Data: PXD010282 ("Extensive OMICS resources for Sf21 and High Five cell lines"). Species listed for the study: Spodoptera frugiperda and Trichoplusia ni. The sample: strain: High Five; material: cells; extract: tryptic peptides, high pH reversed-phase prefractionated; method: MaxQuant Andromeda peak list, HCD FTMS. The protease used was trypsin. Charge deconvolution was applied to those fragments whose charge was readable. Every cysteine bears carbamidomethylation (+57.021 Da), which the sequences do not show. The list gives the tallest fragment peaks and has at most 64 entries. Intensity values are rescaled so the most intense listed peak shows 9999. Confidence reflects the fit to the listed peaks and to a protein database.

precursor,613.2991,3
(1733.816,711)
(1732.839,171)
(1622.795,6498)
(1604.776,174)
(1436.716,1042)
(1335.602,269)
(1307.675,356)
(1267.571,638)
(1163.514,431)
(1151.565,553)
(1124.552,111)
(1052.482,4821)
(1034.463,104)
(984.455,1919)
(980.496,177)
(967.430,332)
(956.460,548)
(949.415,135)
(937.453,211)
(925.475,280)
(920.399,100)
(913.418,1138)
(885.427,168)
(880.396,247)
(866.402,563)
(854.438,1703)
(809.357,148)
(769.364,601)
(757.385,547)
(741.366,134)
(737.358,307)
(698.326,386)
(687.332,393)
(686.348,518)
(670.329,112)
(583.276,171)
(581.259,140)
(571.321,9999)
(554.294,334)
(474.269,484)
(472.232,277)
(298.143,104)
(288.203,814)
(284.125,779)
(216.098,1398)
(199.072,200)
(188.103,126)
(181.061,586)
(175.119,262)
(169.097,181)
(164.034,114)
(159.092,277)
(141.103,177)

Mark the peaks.
ion	m/z
y1 +R	175.119
y2 +I	288.203
y4 +GE	474.269
y5 +P	571.321
y6 +D	686.348
y7 +A	757.385
y8 +P	854.438
y9 +A	925.475
y11 +PE	1151.565
y12 +R	1307.675
y13 +E	1436.716
y14 +W	1622.795
b2 +SQ	216.098
b7	913.418
b8 +A	984.455
b11 +PAD	1267.571
y5-NH3	554.294
y14-H2O	1604.776
y15-H2O	1732.839
y15-NH3	1733.816
b2-NH3	199.072
b8-NH3	967.430
a2	188.103
a7	885.427
a8	956.460
int. AP-CO	141.103
int. AP	169.097
int. PAD	284.125
int. WER	472.232
int. PEAPAD	581.259
imm. W	159.092

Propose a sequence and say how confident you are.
{"SQWERPEAPADPGEIR": "firm, 99%"}

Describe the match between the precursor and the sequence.
Calculated m/z 613.2991 implies an error of 0.0 ppm.

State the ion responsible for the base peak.
m/z 571.321: y5, the last 5 residues (PGEIR), charge 1+.

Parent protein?
Peptidyl-prolyl cis-trans isomerase (LOC118278058, A0A2H1V2T2, Spodoptera frugiperda), residues 35 to 50 (other genes whose proteins hold it: 1).

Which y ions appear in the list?
y1, y2, y4, y5, y6, y7, y8, y9, y11, y12, y13 and y14.